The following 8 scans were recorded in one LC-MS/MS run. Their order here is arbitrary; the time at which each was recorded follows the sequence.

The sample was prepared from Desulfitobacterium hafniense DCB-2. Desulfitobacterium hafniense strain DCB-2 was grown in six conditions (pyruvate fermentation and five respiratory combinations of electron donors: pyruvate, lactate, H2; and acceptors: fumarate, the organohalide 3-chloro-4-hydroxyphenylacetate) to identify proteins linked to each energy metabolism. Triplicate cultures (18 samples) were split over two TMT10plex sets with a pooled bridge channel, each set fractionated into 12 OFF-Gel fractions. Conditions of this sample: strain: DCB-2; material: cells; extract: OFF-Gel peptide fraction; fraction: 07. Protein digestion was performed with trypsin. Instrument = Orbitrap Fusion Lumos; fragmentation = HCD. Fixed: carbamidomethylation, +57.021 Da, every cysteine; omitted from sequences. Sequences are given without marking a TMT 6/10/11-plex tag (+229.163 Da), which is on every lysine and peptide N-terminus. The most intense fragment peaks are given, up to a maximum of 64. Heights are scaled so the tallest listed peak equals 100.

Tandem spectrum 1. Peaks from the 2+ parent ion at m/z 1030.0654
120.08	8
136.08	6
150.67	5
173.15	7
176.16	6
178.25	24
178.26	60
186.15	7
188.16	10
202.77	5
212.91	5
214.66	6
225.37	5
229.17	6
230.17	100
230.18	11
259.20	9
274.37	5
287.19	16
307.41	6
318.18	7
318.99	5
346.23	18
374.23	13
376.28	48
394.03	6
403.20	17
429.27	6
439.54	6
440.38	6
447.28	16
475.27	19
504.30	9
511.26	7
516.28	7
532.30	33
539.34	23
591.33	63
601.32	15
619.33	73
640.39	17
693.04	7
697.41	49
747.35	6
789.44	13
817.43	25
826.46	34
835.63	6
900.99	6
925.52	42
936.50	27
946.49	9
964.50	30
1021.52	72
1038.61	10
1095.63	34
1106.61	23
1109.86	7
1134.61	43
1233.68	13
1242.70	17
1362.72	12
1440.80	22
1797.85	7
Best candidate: GSTGSPTFGIVEGTYK
Confidence in the match: high, 99%
Fragment annotation: 230.17 tag ion, 619.33 b5, 1021.52 b9, 591.33 a5, 697.41 y4, 376.28 y1, 1134.61 b10, 925.52 y6, 826.46 y5, 1095.63 y8, 532.30 b4, 964.50 b8, 936.50 a8, 817.43 b7, 1106.61 a10, 539.34 y2, 1440.80 y11, 475.27 b3, 346.23 a2, 403.20 internal-PTFG, 640.39 y3, 1242.70 y9, 287.19 b1, 447.28 a3, 601.32 b5-H2O, 374.23 b2, 1233.68 b11, 789.44 a7, 1362.72 b12, 1038.61 y7, 946.49 b8-H2O, 504.30 a4, 259.20 a1, 120.08 immonium F, 318.18 internal-FGI, 516.28 internal-PTFGI, 136.08 immonium Y
RT: 90.1 min

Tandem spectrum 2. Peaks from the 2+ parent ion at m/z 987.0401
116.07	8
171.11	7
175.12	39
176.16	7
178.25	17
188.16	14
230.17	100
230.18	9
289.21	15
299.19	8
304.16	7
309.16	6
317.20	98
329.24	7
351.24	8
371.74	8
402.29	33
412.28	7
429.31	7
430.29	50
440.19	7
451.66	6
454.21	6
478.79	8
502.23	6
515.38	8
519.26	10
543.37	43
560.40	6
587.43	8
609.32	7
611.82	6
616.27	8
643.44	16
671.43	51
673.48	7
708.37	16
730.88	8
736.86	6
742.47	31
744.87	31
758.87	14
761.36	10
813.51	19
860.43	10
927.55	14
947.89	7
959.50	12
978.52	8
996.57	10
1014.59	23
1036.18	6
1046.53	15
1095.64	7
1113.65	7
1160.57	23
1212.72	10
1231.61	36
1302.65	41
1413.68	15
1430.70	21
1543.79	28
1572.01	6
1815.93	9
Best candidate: SILQAANSVVQNNTER
Confidence in the match: high, 99%
Fragment annotation: 230.17 tag ion, 317.20 b1, 671.43 b4, 430.29 b2, 543.37 b3, 1302.65 y12, 175.12 y1, 1231.61 y11, 402.29 a2, 742.47 b5, 1543.79 y14, 1014.59 b8, 1160.57 y10, 1430.70 y13, 813.51 b6, 643.44 a4, 1046.53 y9, 1413.68 y13-NH3, 289.21 a1, 927.55 b7, 959.50 y8, 761.36 y6, 996.57 b8-H2O, 860.43 y7, 1212.72 b10, 519.26 y4, 978.52 p-NH3^2, 515.38 a3, 616.27 y5-NH3, 412.28 b2-H2O, 1095.64 b9-H2O, 1113.65 b9, 304.16 y2, 502.23 y4-NH3
RT: 89.9 min

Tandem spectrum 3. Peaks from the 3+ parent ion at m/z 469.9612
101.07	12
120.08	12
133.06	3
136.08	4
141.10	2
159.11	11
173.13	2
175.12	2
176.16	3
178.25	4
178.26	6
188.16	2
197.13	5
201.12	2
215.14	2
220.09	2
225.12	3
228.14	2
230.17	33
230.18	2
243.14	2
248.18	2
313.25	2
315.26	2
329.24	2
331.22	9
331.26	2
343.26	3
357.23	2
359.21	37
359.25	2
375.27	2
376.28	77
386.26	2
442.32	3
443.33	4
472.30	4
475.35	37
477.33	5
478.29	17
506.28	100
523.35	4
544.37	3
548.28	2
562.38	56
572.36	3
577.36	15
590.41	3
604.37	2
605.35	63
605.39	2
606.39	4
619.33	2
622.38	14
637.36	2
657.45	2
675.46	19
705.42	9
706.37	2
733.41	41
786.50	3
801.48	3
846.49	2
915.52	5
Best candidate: EFVQLSVK
Confidence in the match: high, 99%
Fragment annotation: 506.28 b2, 376.28 y1, 605.35 b3, 562.38 y3, 733.41 b4, 475.35 y2, 359.21 b1, 230.17 tag ion, 675.46 y4, 478.29 a2, 577.36 a3, 120.08 immonium F, 101.07 immonium Q, 331.22 a1, 705.42 a4, 915.52 b6-H2O, 786.50 y5-NH3, 544.37 y3-H2O, 657.45 y4-H2O, 846.49 b5, 359.25 y1-NH3, 201.12 internal-LS, 228.14 internal-VQ, 173.13 internal-LS-CO
RT: 91.2 min

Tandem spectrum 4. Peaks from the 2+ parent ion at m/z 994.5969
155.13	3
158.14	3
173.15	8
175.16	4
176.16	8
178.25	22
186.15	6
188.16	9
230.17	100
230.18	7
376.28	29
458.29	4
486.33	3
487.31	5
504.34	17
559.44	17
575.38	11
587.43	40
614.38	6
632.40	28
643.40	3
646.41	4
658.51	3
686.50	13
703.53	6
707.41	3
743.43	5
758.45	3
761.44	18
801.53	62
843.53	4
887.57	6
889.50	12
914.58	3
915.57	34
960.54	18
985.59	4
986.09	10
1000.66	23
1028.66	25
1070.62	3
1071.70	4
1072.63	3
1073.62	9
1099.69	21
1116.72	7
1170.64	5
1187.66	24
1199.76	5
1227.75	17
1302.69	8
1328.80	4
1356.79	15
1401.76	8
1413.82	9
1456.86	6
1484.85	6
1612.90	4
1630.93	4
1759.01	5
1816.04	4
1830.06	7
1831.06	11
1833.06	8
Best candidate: KVDNLAQEGAQK
Confidence in the match: high, 99%
Fragment annotation: 230.17 tag ion, 801.53 b3, 587.43 b1, 915.57 b4, 376.28 y1, 632.40 y4, 1028.66 b5, 1187.66 y9, 1000.66 a5, 1099.69 b6, 761.44 y5, 960.54 y7, 559.44 a1, 504.34 y2, 1227.75 b7, 1356.79 b8, 686.50 b2, 889.50 y6, 575.38 y3, 986.09 p-NH3^2, 1413.82 b9, 1073.62 y8, 1302.69 y10, 1401.76 y11, 1484.85 b10, 887.57 a4, 1456.86 a10, 614.38 b7^2, 743.43 y5-H2O, 487.31 y2-NH3, 1199.76 a7, 1170.64 y9-NH3, 1071.70 a6, 1612.90 b11, 1328.80 a8, 985.59 p-H2O^2, 486.33 y2-H2O, 707.41 b9^2, 658.51 a2
RT: 64.8 min

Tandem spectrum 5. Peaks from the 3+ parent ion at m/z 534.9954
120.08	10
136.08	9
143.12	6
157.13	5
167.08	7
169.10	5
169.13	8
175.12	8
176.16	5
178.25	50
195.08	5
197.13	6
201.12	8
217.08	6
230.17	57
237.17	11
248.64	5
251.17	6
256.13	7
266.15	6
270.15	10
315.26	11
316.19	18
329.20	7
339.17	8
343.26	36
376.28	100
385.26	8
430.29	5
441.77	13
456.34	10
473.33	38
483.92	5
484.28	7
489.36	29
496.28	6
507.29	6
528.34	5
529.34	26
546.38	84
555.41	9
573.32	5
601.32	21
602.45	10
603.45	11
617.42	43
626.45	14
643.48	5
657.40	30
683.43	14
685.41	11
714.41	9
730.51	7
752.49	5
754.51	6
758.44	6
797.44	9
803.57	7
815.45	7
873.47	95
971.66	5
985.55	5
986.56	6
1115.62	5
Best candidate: LWQTDLAGLK
Confidence in the match: high, 99%
Fragment annotation: 376.28 y1, 873.47 b5, 546.38 y3, 230.17 tag ion, 617.42 y4, 343.26 b1, 657.40 b3, 489.36 y2, 529.34 b2, 315.26 a1, 730.51 y5, 758.44 b4, 217.08 internal-TD, 986.56 b6
RT: 105.9 min

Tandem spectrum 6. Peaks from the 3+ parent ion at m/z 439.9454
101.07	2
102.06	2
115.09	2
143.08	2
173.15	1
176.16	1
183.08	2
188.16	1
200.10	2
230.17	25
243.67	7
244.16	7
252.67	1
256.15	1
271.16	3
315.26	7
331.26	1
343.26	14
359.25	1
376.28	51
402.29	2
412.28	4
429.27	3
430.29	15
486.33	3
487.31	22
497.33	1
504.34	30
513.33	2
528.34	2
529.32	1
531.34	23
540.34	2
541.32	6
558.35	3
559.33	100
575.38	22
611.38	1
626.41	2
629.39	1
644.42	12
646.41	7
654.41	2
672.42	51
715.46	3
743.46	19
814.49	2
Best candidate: ISELAAQK
Confidence in the match: high, 99%
Fragment annotation: 559.33 b3, 672.42 b4, 376.28 y1, 504.34 y2, 230.17 tag ion, 531.34 a3, 575.38 y3, 487.31 y2-NH3, 743.46 b5, 430.29 b2, 343.26 b1, 644.42 a4, 315.26 a1, 244.16 y2-NH3^2, 646.41 y4, 541.32 b3-H2O, 412.28 b2-H2O, 558.35 y3-NH3, 715.46 a5, 486.33 y2-H2O, 115.09 internal-AA-CO, 200.10 internal-AQ, 101.07 immonium Q, 143.08 internal-AA, 814.49 b6, 402.29 a2, 102.06 immonium E, 654.41 b4-H2O, 359.25 y1-NH3, 252.67 y2^2, 629.39 y4-NH3
RT: 78.0 min

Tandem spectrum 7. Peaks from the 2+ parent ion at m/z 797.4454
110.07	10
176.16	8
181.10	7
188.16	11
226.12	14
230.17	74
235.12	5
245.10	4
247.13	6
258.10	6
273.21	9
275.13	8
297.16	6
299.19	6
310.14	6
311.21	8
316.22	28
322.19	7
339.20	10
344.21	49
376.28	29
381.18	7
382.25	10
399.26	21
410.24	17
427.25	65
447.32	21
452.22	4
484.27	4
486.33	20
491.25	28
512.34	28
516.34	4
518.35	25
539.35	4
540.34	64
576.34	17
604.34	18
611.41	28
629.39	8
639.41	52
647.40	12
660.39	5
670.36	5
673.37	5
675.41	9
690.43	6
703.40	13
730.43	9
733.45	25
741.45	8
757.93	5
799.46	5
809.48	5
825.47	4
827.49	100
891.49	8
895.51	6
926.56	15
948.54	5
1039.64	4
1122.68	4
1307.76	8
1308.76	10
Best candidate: NM[+15.9949]IVPM[+15.9949]EAAK
Confidence in the match: high, 99%
Fragment annotation: 827.49 y6-CH4SO, 230.17 tag ion, 427.25 b2-CH4SO, 540.34 b3-CH4SO, 639.41 b4-CH4SO, 344.21 b1, 376.28 y1, 491.25 b2, 316.22 a1, 518.35 y3, 447.32 y2, 604.34 b3, 576.34 a3, 926.56 y7-CH4SO, 703.40 b4, 647.40 y4, 730.43 y5-CH4SO, 675.41 a4, 629.39 y4-H2O, 891.49 y6, 1039.64 y8-CH4SO
RT: 68.4 min

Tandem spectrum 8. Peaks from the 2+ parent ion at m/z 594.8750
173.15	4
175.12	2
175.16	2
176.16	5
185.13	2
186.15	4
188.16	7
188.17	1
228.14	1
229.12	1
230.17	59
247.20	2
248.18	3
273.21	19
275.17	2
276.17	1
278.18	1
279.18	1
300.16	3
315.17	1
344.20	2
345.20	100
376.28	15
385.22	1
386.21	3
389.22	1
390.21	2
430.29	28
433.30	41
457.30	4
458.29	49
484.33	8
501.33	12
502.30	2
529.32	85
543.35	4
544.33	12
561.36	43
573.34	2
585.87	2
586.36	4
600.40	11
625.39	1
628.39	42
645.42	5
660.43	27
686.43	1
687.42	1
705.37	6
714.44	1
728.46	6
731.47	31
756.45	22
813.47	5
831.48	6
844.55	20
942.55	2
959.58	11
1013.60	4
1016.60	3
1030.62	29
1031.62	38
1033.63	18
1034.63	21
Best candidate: DIAVQGK
Confidence in the match: high, 99%
Fragment annotation: 345.20 b1, 529.32 b3, 230.17 tag ion, 458.29 b2, 561.36 y3, 628.39 b4, 433.30 y2, 731.47 y5, 430.29 a2, 660.43 y4, 756.45 b5, 844.55 y6, 376.28 y1, 544.33 y3-NH3, 501.33 a3, 600.40 a4, 728.46 a5, 813.47 b6, 543.35 y3-H2O, 586.36 p-NH3^2, 185.13 internal-IA, 585.87 p-H2O^2, 228.14 internal-VQ, 714.44 y5-NH3
RT: 66.1 min